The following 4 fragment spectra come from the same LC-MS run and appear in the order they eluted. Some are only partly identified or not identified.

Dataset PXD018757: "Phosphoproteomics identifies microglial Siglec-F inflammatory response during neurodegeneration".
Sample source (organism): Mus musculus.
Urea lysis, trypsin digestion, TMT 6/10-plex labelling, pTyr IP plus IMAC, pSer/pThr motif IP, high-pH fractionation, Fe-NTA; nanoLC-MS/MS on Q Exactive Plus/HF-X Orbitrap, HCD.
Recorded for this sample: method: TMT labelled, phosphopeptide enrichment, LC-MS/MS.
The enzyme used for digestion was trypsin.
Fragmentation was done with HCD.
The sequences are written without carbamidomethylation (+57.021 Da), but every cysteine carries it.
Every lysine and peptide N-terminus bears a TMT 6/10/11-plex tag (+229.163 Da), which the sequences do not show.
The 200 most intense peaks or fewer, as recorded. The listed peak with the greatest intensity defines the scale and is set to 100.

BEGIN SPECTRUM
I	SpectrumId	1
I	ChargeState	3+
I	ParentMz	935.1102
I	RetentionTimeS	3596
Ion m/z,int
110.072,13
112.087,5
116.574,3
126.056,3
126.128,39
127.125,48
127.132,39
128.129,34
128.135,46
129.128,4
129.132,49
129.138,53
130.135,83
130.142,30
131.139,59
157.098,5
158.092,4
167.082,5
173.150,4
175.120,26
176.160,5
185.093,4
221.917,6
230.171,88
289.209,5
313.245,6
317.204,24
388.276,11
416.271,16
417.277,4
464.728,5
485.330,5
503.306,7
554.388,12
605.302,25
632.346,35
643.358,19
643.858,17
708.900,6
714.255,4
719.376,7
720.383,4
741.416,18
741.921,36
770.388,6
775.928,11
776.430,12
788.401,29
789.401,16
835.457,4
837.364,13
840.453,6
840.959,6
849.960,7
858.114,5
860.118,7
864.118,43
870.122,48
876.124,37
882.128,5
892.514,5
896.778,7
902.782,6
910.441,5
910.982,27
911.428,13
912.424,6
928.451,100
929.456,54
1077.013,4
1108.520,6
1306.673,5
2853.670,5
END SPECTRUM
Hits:
#1 SVSESS(ph)PGDS(ph)PVKPPEGSSGAAR: 98%
Formula: C105[13C]8H187N29[15N]2O47P2
Theoretical neutral mass: 2802.2880 Da
Protein: Caskin-1 (Caskin1, Q6P9K8)
Ion assignments:
928.451  y10
230.171  tag ion
130.135  reporter ion
131.139  reporter ion
929.456  y10+i
129.138  reporter ion
129.132  reporter ion
127.125  reporter ion
128.135  reporter ion
127.132  reporter ion
126.128  reporter ion
632.346  b4
128.129  reporter ion
130.142  reporter ion
788.401  b6-H3PO4
175.120  y1
605.302  y7
317.204  b1
643.358  y11²⁺
741.416  y13²⁺
643.858  y11²⁺+i
789.401  b6-H3PO4+i
416.271  b2
911.428  y10-NH3
776.430  y14-H3PO4²⁺+i
554.388  int PVK
388.276  a2
775.928  y14-H3PO4²⁺
503.306  b3
719.376  b5
912.424  y10-NH3+i
910.441  y10-H2O
464.728  y10²⁺
289.209  a1
112.087  imm. R-NH3
417.277  b2+i
158.092  y1-NH3
720.383  b5+i
129.128  reporter ion

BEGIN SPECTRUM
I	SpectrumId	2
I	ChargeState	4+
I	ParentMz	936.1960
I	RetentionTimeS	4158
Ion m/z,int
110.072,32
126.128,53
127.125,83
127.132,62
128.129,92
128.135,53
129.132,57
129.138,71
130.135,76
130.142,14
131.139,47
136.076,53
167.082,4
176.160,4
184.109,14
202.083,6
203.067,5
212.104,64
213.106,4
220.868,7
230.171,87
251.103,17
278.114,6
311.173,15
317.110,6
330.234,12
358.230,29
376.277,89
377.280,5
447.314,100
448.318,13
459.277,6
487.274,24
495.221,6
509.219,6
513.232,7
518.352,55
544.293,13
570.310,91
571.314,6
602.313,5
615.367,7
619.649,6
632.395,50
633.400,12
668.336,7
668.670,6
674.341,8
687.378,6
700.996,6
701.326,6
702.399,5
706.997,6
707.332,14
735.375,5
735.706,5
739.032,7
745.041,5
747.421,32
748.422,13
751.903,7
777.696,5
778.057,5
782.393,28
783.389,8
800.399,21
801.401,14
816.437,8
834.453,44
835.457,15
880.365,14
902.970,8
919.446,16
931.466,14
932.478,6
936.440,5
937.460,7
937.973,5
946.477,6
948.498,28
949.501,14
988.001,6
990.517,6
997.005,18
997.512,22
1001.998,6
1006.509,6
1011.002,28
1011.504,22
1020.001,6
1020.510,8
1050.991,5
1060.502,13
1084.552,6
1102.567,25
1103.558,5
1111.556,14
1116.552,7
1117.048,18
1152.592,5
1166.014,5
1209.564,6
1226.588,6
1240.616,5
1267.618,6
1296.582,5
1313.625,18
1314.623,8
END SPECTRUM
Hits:
#1 QET(ph)PDHPKEGASSSEPNVSDYNSDNAAK: 99%
Formula: C145[13C]12H245N39[15N]3O61P
Theoretical neutral mass: 3740.7412 Da
Protein: Diacylglycerol kinase gamma (Dgkg, Q91WG7)
Ion assignments:
447.314  y2
128.129  reporter ion
570.310  b3-H3PO4
376.277  y1
230.171  tag ion
127.125  reporter ion
130.135  reporter ion
129.138  reporter ion
212.104  int PN
127.132  reporter ion
129.132  reporter ion
518.352  y3
136.076  imm. Y
126.128  reporter ion
128.135  reporter ion
632.395  y4
131.139  reporter ion
834.453  y6
747.421  y5
110.072  imm. H
358.230  b1
782.393  b5-H3PO4
948.498  y7
1011.002  b15-H3PO4²⁺
487.274  b2
1011.504  b15-H3PO4²⁺+i
1117.048  b17-H3PO4²⁺+i
1313.625  y10
919.446  b6-H3PO4
311.173  int PNV
835.457  y6+i
931.466  y7-NH3
184.109  int PN-CO
130.142  reporter ion
880.365  b5
949.501  y7+i
707.332  b15³⁺+i
1111.556  y8
448.318  y2+i
748.422  y5+i
633.400  y4+i
330.234  a1
783.389  b5-H3PO4+i
1314.623  y10+i
816.437  y6-H2O
902.970  b13-H3PO4²⁺
751.903  b9-H3PO4²⁺
513.232  int PNVSD
615.367  y4-NH3
1116.552  b17-H3PO4²⁺
571.314  b3-H3PO4+i
706.997  b15³⁺
317.110  int NSD
1226.588  y9
202.083  int NS
687.378  b8-H3PO4²⁺
1209.564  y9-NH3
459.277  a2
509.219  b6²⁺
946.477  b14-H3PO4²⁺
278.114  int YN
203.067  int SD
1050.991  b15-H2O²⁺
377.280  y1+i
213.106  int PN+i

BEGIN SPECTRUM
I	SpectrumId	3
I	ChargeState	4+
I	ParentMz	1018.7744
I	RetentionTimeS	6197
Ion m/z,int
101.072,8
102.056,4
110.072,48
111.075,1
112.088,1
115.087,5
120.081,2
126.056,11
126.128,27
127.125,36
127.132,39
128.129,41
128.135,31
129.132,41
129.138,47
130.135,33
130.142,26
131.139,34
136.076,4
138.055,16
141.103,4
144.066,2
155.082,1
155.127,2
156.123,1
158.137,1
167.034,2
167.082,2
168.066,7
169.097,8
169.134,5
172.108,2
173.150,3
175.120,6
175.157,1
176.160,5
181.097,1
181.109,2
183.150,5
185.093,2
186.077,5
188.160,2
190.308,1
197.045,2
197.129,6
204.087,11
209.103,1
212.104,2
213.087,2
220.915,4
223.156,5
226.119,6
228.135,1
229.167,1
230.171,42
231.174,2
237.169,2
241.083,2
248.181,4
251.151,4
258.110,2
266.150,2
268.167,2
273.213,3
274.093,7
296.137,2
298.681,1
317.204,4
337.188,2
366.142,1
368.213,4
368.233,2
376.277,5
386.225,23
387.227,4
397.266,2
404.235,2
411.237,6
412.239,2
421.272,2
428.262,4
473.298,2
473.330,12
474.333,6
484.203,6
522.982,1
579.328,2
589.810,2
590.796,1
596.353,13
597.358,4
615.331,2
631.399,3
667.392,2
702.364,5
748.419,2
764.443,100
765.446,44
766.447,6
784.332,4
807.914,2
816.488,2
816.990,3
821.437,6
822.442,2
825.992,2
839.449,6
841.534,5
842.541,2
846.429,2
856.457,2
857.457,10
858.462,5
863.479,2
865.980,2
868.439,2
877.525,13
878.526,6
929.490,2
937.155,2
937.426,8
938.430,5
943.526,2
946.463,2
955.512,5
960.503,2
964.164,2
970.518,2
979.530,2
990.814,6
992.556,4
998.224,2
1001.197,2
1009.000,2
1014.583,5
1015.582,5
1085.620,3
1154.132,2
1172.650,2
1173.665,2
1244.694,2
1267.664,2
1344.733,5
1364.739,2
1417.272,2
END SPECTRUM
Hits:
#1 SS(ph)PQLDPLRKS(ph)PTM(ox)EQAVQTASAHLPAPAPVGR: 70%
#2 SS(ph)PQLDPLRKSPT(ph)M(ox)EQAVQTASAHLPAPAPVGR: 15%
#3 something unlisted: 15%
The peaks do not settle the modification site.
Protein: Protein LSM14 homolog A (Lsm14a, Q8K2F8)
Ion assignments (best match):
764.443  y8
110.072  imm. H
129.138  reporter ion
765.446  y8+i
230.171  tag ion
129.132  reporter ion
128.129  reporter ion
127.132  reporter ion
127.125  reporter ion
131.139  reporter ion
130.135  reporter ion
128.135  reporter ion
126.128  reporter ion
130.142  reporter ion
386.225  b2-H3PO4
596.353  y6
877.525  y9
169.097  int PA
937.426  b6
101.072  imm. Q
411.237  y4-NH3
839.449  b6-H3PO4
484.203  b2
226.119  int PQ
878.526  y9+i
766.447  y8+2i
175.120  y1
197.129  int PV
938.430  b6+i
169.134  int PV-CO
1015.582  y10+i
1014.583  y10
223.156  int HL-CO
1344.733  y14
251.151  int HL
387.227  b2-H3PO4+i
141.103  int PA-CO
428.262  y4
317.204  b1
597.358  y6+i
102.056  imm. E
1085.620  y11
181.109  int AH-CO
1172.650  y12
667.392  y7
337.188  int PAPA
266.150  int PAP
213.087  int DP
412.239  y4-NH3+i
231.174  tag ion+i
268.167  int APV
296.137  int SAH
579.328  y6-NH3
185.093  int DP-CO
258.110  int EQ
209.103  int AH
228.135  int VQ
112.088  imm. R-NH3
298.681  y6²⁺
111.075  imm. H+i

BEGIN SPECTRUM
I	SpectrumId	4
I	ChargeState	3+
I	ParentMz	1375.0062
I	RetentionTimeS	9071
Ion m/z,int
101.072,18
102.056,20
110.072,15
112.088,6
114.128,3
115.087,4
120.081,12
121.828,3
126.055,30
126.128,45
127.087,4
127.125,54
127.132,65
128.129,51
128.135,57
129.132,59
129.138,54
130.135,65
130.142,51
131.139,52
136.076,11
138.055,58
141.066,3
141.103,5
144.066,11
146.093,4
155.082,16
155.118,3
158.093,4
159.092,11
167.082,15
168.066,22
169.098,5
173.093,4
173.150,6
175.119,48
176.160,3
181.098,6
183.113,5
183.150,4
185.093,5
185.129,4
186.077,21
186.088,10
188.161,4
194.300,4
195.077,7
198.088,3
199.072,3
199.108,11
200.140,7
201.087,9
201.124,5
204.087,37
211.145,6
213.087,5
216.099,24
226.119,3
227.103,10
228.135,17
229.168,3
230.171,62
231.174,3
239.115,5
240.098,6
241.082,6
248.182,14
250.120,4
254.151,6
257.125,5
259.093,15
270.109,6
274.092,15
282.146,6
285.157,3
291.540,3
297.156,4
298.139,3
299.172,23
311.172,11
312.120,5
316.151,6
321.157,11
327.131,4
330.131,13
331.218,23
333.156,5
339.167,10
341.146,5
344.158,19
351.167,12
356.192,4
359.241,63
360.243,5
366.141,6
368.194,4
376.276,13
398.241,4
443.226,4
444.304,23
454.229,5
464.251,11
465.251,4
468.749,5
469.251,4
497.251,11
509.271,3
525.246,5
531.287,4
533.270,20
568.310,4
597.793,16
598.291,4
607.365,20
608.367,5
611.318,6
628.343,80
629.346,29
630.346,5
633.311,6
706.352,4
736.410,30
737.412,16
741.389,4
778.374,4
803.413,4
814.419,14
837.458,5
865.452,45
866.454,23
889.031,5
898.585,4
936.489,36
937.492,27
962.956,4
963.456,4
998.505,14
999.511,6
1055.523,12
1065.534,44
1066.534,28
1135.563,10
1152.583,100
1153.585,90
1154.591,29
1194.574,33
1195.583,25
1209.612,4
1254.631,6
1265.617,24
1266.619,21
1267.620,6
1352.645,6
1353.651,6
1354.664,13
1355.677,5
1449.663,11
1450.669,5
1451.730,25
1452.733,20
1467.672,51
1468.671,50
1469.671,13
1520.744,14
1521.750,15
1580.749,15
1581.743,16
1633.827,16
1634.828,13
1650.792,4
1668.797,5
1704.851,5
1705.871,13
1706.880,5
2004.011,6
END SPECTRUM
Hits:
#1 TLYEEAEEASDISQQVANLAIS(ph)PTTPGPSWPGDALR: 95%
Formula: C174[13C]4H278N44[15N]O65P
Theoretical neutral mass: 4121.9674 Da
Protein: Neurochondrin (Ncdn, Q9Z0E0)
Ion assignments:
1152.583  y11
1153.585  y11+i
628.343  y6
127.132  reporter ion
130.135  reporter ion
359.241  y3
230.171  tag ion
129.132  reporter ion
128.135  reporter ion
129.138  reporter ion
127.125  reporter ion
131.139  reporter ion
128.129  reporter ion
130.142  reporter ion
1467.672  b11
1468.671  b11+i
175.119  y1
126.128  reporter ion
865.452  b5
1065.534  b7
936.489  b6
1194.574  b8
736.410  b4
629.346  y6+i
1154.591  y11+2i
1066.534  b7+i
937.492  b6+i
1451.730  y14
1195.583  b8+i
216.099  int SQ
1265.617  b9
299.172  int QVA
331.218  b1
866.454  b5+i
444.304  b2
1266.619  b9+i
102.056  imm. E
1452.733  y14+i
607.365  b3
344.158  int SQQ
101.072  imm. Q
228.135  int QV
737.412  b4+i
155.082  int PG
1633.827  y16-H3PO4
1581.743  b12+i
1521.750  y15-H3PO4+i
167.082  int PS-H2O
1580.749  b12
259.093  int EE
998.505  y9
1520.744  y15-H3PO4
814.419  y7
1469.671  b11+2i
1634.828  y16-H3PO4+i
330.131  int EEA
1055.523  y10
199.108  int PT
136.076  imm. Y
159.092  imm. W
1449.663  b11-H2O
339.167  int PGPS
186.088  int AN
1135.563  y11-NH3
201.087  int EA
200.140  int QV-CO
999.511  y9+i
241.082  int EE-H2O
1352.645  b10
611.318  y6-NH3
112.088  imm. R-NH3
1353.651  b10+i
181.098  int PT-H2O
270.109  int PGD
316.151  int SDI
1267.620  b9+2i
201.124  int IS
608.367  b3+i
312.120  int EEA-H2O
183.113  int IS-H2O
257.125  int QQ
341.146  int PGDA
1450.669  b11-H2O+i
525.246  int PGPSW
837.458  a5
454.229  int PTTPG
360.243  y3+i
630.346  y6+2i
185.093  int PS
531.287  y5
185.129  int LA
443.226  int SQQV
398.241  int VANL
173.093  int EA-CO
158.093  y1-NH3
356.192  int QQV
127.087  int PG-CO
231.174  tag ion+i
298.139  int SDI-H2O
285.157  int VAN
198.088  int SQ-H2O